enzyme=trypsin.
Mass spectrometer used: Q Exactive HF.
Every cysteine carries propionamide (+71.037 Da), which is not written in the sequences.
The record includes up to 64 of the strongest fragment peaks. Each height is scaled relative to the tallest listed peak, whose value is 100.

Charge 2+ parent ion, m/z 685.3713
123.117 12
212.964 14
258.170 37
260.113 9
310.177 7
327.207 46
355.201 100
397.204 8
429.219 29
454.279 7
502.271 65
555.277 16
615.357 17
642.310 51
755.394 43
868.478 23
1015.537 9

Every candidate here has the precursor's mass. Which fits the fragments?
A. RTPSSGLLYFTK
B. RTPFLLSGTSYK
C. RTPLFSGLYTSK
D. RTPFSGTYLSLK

RTPFLLSGTSYK, option B. Matched fragment ions of the b and y series: 1 for A, 9 for B, 3 for C and 3 for D.

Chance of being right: 0.90
Peak annotations:
310.177	y2
397.204	y3
502.271	b4
555.277	y5
615.357	b5
642.310	y6
755.394	y7
868.478	y8
1015.537	y9